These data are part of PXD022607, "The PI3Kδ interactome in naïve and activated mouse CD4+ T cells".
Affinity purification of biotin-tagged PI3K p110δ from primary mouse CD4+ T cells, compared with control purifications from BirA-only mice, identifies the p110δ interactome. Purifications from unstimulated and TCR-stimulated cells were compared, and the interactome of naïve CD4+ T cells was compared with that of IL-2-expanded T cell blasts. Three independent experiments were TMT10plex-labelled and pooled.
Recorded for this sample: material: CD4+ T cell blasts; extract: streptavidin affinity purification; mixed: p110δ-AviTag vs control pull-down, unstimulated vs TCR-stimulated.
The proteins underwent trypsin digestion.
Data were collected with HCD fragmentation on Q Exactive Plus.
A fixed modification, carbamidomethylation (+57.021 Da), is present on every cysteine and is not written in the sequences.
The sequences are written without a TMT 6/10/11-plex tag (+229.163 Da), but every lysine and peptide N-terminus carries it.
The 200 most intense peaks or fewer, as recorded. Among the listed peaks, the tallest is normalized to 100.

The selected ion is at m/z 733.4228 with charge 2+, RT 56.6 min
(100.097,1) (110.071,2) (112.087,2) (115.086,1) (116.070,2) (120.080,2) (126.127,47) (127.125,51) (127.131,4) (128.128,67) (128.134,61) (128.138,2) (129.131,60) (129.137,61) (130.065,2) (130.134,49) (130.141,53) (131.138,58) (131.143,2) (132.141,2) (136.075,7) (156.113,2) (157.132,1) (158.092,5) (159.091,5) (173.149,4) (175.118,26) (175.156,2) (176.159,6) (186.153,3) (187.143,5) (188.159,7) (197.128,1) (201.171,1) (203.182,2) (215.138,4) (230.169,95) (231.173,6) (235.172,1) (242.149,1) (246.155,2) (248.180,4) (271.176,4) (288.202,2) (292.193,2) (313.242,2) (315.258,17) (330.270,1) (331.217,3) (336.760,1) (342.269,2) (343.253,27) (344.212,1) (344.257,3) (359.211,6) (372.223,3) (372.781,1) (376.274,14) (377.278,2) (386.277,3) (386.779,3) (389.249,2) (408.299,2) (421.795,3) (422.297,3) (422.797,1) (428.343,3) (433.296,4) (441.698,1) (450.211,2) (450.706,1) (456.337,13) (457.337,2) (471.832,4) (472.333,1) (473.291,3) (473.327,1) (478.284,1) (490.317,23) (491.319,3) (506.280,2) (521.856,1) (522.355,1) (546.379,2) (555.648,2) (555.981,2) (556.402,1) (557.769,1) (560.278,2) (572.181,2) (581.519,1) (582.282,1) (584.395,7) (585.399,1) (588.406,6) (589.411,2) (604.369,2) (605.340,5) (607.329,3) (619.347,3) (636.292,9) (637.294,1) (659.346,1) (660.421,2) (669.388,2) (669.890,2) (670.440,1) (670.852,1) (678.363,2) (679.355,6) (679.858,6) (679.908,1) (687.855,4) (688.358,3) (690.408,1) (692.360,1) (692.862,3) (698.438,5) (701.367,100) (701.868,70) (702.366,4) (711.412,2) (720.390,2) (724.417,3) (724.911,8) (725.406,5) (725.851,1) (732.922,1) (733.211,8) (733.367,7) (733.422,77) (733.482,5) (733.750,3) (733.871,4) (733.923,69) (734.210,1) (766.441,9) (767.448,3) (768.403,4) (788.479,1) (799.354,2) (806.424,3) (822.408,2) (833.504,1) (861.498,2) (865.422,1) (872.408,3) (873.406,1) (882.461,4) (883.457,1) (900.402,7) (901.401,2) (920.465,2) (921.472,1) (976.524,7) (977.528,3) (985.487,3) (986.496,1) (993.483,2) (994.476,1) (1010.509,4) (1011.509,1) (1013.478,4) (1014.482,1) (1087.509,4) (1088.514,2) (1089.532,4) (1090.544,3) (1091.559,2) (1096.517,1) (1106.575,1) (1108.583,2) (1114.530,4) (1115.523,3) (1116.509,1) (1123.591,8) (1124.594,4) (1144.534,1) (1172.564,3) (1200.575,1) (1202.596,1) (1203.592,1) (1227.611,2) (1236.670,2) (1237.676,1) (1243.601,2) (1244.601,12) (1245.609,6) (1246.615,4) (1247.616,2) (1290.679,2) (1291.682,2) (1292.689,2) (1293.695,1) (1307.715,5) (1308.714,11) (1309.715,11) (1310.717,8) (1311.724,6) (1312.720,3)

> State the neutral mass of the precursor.
The neutral mass is 1464.831 Da, from (m/z − 1.00728) × 2.

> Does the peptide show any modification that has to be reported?
No, none.

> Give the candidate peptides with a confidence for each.
ILQNYDNK [99%]

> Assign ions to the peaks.
126.127 reporter ion; 127.125 reporter ion; 127.131 reporter ion; 128.128 reporter ion; 128.134 reporter ion; 128.138 reporter ion; 129.131 reporter ion; 129.137 reporter ion; 130.134 reporter ion; 130.141 reporter ion; 131.138 reporter ion; 131.143 reporter ion; 132.141 reporter ion isotope; 136.075 Y immonium; 230.169 intact tag; 231.173 intact tag isotope; 315.258 a(1); 343.253 b(1); 344.257 b(1) isotope; 376.274 y(1); 377.278 y(1) isotope; 428.343 a(2); 456.337 b(2); 457.337 b(2) isotope; 473.291 y(2)-NH3; 490.317 y(2); 491.319 y(2) isotope; 556.402 a(3); 584.395 b(3); 585.399 b(3) isotope; 605.340 y(3); 670.440 a(4); 698.438 b(4); 724.417 precursor-H2O++; 724.911 precursor-NH3++; 725.406 precursor-NH3++ isotope; 733.422 precursor++; 768.403 y(4); 833.504 a(5); 861.498 b(5); 865.422 y(5)-NH3; 976.524 b(6); 977.528 b(6) isotope; 993.483 y(6)-NH3; 1010.509 y(6); 1011.509 y(6) isotope; 1106.575 y(7)-NH3; 1123.591 y(7); 1124.594 y(7) isotope

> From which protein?
E3 SUMO-protein ligase RanBP2 (Ranbp2, Q9ERU9), residues 2196 to 2203.

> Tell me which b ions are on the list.
b1, b2, b3, b4, b5 and b6.

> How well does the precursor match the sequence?
The mass error is -2.2 ppm, as the calculated m/z is 733.4244.

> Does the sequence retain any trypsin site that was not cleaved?
It has none.